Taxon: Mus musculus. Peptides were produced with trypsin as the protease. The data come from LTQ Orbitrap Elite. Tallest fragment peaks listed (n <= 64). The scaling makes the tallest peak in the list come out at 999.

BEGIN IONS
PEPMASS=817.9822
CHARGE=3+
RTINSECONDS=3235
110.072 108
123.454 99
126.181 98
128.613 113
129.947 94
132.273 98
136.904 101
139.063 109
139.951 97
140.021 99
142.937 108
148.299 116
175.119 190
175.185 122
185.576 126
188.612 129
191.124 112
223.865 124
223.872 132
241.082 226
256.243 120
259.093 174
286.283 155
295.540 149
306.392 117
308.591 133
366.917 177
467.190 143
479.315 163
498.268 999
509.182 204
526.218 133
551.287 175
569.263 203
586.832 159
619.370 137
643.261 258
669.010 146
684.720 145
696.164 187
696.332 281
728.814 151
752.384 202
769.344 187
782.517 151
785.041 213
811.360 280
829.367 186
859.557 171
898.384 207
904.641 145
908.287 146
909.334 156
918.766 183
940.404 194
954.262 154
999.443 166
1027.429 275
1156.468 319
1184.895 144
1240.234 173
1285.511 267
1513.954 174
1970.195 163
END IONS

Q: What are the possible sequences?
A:
1. FFHHAEEEEEEEDES(+79.97)PPER	confident

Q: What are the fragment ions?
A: y4 = 498.268, b9 = 1156.468, y6-H3PO4 = 696.332, y7-H3PO4 = 811.360, b8 = 1027.429, b10 = 1285.511, b10++ = 643.261, b7 = 898.384, b4 = 569.263, y8-H3PO4 = 940.404, y1 = 175.119, b6 = 769.344, y7 = 909.334, int(HAEE) = 467.190, immonium H = 110.072